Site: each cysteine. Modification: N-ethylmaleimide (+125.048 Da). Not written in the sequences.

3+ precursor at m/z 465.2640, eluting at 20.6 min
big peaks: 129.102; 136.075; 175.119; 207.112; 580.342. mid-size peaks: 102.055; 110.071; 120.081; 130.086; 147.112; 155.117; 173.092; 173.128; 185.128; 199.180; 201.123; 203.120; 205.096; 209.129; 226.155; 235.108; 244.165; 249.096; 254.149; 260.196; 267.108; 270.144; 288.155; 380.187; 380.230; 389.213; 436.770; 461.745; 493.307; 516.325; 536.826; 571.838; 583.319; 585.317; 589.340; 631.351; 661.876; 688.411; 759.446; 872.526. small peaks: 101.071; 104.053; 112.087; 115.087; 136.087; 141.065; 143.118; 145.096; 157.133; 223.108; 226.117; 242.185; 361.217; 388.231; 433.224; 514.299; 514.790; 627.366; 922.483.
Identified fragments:
112.09	immonium R-NH3
136.08	immonium Y
173.13	int. SL-CO
175.12	y1
201.12	int. SL
207.11	a2
235.11	b2
242.19	int. IK
270.14	int. SSL-H2O
288.16	int. SSL
380.23	y6^2
388.23	y3
436.77	y7^2
493.31	y8^2
516.33	y4
536.83	y9^2
580.34	y10^2
631.35	y5
661.88	y11^2
759.45	y6
872.53	y7
Peptide call: AYSSLIKDKVNR - 99%
PTMs: none
Chemical formula: C61H104N18O19
Theoretical neutral mass: 1392.7725 Da
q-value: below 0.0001
Source protein: Carnitine O-acetyltransferase (Crat, Q704S8)
Location: 262-273
Organism: Rattus norvegicus
Observed mass: 1392.770 Da
Residues the ladder does not order: V10-N11

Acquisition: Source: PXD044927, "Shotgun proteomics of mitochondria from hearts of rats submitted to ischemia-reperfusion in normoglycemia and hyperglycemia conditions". Material from Rattus norvegicus was analysed. The sample: material: cardiac mitochondria; treatment: ex vivo ischemia-reperfusion; medium: hyperglycemic Krebs-Henseleit buffer. The proteins had been digested by trypsin. Instrument used: Q Exactive HF.